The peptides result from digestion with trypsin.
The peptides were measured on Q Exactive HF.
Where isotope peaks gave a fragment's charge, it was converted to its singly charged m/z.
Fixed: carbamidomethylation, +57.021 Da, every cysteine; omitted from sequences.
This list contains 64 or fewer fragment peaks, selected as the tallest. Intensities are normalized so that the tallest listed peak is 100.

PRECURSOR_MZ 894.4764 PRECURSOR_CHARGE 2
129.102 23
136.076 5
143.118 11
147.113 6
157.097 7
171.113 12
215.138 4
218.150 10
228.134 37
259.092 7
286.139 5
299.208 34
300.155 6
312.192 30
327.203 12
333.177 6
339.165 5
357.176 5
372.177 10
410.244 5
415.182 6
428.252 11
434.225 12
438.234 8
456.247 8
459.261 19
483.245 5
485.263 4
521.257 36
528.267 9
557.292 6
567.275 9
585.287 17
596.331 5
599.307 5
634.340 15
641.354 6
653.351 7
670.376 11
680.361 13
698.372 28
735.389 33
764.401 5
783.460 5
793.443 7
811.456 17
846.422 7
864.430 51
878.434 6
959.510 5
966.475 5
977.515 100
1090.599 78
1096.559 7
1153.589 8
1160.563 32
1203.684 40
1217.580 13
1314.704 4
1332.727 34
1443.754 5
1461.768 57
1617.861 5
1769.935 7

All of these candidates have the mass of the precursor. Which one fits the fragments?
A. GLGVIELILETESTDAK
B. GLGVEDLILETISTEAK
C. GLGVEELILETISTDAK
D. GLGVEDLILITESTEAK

C, sequence GLGVEELILETISTDAK.

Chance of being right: 0.90
Matched peaks:
y1-H2O: 129.102
a2: 143.118
y1: 147.113
internal GV: 157.097
b2: 171.113
internal TI: 215.138
y2: 218.150
b3: 228.134
internal EE: 259.092
internal GVE: 286.139
a4: 299.208
b4: 327.203
y3: 333.177
internal EEL: 372.177
internal GVEE: 415.182
a5: 428.252
y4: 434.225
b5-H2O: 438.234
b5: 456.247
internal EELI: 485.263
y5: 521.257
a6: 557.292
b6-H2O: 567.275
b6: 585.287
y6: 634.340
a7: 670.376
b7-H2O: 680.361
b7: 698.372
y7: 735.389
a8: 783.460
b8-H2O: 793.443
b8: 811.456
y8-H2O: 846.422
y8: 864.430
y9-H2O: 959.510
y9: 977.515
y10: 1090.599
y11: 1203.684
y12-H2O: 1314.704
y12: 1332.727
y13-H2O: 1443.754
y13: 1461.768
y15: 1617.861